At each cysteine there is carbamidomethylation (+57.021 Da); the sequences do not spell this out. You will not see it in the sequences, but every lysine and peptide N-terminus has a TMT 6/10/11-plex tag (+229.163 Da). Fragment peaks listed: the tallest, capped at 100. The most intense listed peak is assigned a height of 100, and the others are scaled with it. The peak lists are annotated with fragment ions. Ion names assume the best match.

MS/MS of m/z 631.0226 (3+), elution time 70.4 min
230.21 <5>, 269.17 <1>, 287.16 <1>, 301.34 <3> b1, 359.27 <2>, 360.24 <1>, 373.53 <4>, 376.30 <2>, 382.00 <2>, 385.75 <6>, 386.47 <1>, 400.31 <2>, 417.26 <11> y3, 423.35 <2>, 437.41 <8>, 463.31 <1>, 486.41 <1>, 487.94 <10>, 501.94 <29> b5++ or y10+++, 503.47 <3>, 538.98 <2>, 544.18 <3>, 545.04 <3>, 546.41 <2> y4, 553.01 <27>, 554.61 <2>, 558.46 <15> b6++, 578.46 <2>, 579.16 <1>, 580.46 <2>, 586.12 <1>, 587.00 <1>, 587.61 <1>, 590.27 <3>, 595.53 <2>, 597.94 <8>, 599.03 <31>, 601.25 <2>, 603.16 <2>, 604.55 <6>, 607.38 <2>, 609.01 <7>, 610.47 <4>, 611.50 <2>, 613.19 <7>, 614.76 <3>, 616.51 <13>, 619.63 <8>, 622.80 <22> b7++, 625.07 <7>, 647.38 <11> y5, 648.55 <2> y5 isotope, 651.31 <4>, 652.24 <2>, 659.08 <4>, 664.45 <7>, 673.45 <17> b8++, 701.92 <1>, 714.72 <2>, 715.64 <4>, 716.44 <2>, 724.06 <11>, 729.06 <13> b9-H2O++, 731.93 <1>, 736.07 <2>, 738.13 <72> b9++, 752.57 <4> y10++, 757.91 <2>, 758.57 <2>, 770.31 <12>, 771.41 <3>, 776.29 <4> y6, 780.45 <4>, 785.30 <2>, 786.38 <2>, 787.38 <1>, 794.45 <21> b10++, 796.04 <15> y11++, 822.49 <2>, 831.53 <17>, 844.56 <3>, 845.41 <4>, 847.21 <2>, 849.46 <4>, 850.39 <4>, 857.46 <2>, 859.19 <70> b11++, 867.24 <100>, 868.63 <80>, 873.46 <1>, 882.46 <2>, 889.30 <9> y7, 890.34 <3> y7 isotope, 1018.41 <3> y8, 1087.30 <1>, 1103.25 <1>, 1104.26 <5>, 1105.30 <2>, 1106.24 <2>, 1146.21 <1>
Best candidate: ASKQELETELER
Conf.: near certain
Other contenders: nothing close
Modifications: only the fixed ones; Precursor error: -0.2 ppm; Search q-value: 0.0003; Protein match: Golgin subfamily A member 5 (GOLGA5, Q8TBA6); Protein positions: 526-537; Protein's organism: Homo sapiens; Precursor neutral mass: 1890.046 Da; Residues the ladder does not order: K3-Q4

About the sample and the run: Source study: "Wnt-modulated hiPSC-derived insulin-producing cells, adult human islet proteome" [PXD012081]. Organism of origin: Homo sapiens. The sample: run type: fraction series; material: hiPSC-derived pancreatic endocrine cells and adult pancreatic islets (mixed in TMT pool); extract: basic pH reversed-phase peptide fraction. Enzymatic digestion was performed using trypsin. MS2 spectra: CID, acquired on Orbitrap Fusion. Fragments were measured at unit resolution, so match them within 0.5 m/z.